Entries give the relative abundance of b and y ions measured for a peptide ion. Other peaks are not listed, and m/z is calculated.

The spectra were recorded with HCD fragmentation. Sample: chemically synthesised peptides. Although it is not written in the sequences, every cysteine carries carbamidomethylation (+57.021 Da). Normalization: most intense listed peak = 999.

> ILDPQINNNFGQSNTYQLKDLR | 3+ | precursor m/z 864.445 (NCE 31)
175.119 <226> <y1>; 227.175 <248> <b2>; 288.203 <999> <y2>; 342.202 <235> <b3>; 403.230 <175> <y3>; 468.269 <56> <y7++>; 518.793 <62> <y8++>; 531.325 <145> <y4>; 567.314 <96> <b5>; 619.330 <68> <y10++>
644.409 <134> <y5>; 680.398 <57> <b6>; 711.870 <125> <y12++>; 772.468 <177> <y6>; 785.405 <92> <y13++>; 842.426 <187> <y14++>; 899.448 <139> <y15++>; 935.531 <215> <y7>; 956.469 <429> <y16++>; 1013.011 <292> <y17++>
1036.579 <101> <y8>; 1077.040 <85> <y18++>; 1125.567 <593> <y19++>; 1150.621 <122> <y9>; 1183.080 <164> <y20++>; 1237.654 <227> <y10>; 1422.734 <239> <y12>; 1569.802 <67> <y13>

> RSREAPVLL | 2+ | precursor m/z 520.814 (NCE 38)
132.102 <237> <y1>; 244.140 <29> <b2>; 245.186 <461> <y2>; 265.146 <334> <b4++>; 300.664 <224> <b5++>; 349.191 <481> <b6++>; 398.725 <999> <b7++>; 400.242 <180> <b3>; 455.267 <545> <b8++>; 529.284 <44> <b4>
600.321 <61> <b5>; 697.374 <69> <b6>; 796.442 <197> <b7>; 884.520 <79> <y8>; 909.526 <27> <b8>

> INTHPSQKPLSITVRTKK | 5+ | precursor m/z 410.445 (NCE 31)
126.090 <10> <y3+++>; 147.113 <999> <y1>; 211.147 <266> <y5+++>; 228.134 <62> <b2>; 233.624 <21> <b4++>; 275.208 <56> <y2>; 329.182 <14> <b3>; 366.740 <58> <y6++>; 381.580 <382> <y10+++>; 423.282 <75> <y7++>
424.278 <21> <y11+++>; 466.798 <458> <y8++>; 495.975 <67> <y13+++>; 502.270 <101> <b9++>; 523.340 <844> <y9++>; 528.326 <525> <y14+++>; 532.357 <46> <y4>; 571.866 <676> <y10++>; 574.012 <88> <y15+++>; 631.425 <74> <y5>
635.914 <66> <y11++>; 699.943 <21> <y12++>; 732.473 <251> <y6>; 743.459 <81> <y13++>; 791.986 <74> <y14++>; 845.557 <84> <y7>; 932.589 <274> <y8>; 1045.673 <59> <y9>; 1142.726 <86> <y10>

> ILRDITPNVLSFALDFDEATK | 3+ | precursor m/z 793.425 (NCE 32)
147.113 <115> <y1>; 227.175 <229> <b2>; 248.160 <146> <y2>; 448.240 <175> <y4>; 462.269 <317> <b8++>; 511.803 <550> <b9++>; 563.267 <176> <y5>; 611.388 <135> <b5>; 710.336 <266> <y6>; 712.435 <547> <b6>
825.362 <552> <y7>; 923.531 <999> <b8>; 938.447 <419> <y8>; 1009.484 <425> <y9>; 1022.599 <577> <b9>; 1156.552 <314> <y10>; 1243.584 <458> <y11>; 1356.668 <212> <y12>